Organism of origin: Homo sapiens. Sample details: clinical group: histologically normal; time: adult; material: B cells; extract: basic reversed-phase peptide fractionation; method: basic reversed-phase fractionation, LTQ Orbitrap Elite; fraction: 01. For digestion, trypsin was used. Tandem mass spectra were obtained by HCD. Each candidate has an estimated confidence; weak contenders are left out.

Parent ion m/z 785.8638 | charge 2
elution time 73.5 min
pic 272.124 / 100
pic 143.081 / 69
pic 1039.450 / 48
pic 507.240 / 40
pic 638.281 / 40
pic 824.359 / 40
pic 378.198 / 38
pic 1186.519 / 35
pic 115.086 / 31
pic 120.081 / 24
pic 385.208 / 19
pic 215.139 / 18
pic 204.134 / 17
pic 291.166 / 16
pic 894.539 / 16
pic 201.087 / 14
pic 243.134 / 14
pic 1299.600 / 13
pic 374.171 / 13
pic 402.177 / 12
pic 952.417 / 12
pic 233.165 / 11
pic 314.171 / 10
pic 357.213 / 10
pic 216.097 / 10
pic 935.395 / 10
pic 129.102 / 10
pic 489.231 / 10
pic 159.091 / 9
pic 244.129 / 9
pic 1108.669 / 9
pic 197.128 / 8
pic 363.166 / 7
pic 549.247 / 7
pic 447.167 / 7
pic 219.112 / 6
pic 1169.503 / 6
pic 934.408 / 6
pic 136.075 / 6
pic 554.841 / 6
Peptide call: AAELFSQWMESSGK
Probability correct: 99%
Other contenders: none
Modifications: none
Molecular formula: C69H103N17O23S
Theoretical neutral mass: 1569.7133 Da
Explained intensity: 90%
Organism: Homo sapiens
Neutral mass: 1569.713 Da
Matched peaks:
y2	204.134
y3	291.166
y4	378.198
y5	507.240
y6	638.281
y7	824.359
y8	952.417
y9	1039.450
y10	1186.519
y11	1299.600
b2	143.081
b3	272.124
b4	385.208
y1-18	129.102
y5-18	489.231
y8-18	934.408
y8-17	935.395
a2	115.086
a3	244.129
a4	357.213
AE internal	201.087
EL-28 internal	215.139
SQ internal	216.097
EL internal	243.134
AEL internal	314.171
FSQ internal	363.166
SQW internal	402.177
WME internal	447.167
FSQW internal	549.247
immonium F	120.081
immonium W	159.091